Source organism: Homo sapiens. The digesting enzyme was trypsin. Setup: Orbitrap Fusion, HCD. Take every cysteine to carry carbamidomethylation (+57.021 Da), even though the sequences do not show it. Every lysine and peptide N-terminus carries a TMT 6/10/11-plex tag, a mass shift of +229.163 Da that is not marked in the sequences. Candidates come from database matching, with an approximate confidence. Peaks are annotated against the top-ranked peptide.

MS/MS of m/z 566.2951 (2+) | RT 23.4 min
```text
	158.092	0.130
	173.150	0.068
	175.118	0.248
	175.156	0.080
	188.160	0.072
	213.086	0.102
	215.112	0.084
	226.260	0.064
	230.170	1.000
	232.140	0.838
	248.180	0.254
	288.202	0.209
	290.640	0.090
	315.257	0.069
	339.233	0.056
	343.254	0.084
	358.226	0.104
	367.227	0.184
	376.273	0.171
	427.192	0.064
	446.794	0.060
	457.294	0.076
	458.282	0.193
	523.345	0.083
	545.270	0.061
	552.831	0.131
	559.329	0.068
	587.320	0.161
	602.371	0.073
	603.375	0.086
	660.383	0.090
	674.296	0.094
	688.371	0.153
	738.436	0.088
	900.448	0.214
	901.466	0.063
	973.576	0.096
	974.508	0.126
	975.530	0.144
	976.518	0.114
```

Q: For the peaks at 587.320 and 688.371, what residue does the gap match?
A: The peaks are 101.051 apart, matching threonine (T) with residue mass 101.048.

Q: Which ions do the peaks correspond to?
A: 230.170 -> intact tag; 232.140 -> y2; 175.118 -> y1; 900.448 -> b6; 458.282 -> b2; 587.320 -> b3; 688.371 -> b4; 158.092 -> y1-17; 215.112 -> y2-17; 343.254 -> b1; 315.257 -> a1; 559.329 -> a3; 427.192 -> y4-17; 545.270 -> y5

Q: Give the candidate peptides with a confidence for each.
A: LDETPDGR, high

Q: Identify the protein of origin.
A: Glycerol-3-phosphate acyltransferase 1, mitochondrial (GPAM, Q9HCL2), residues 280 to 287.

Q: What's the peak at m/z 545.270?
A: m/z 545.270 represents y5, namely the last 5 residues (TPDGR), charge 1+.

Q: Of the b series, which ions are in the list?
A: b1, b2, b3, b4 and b6.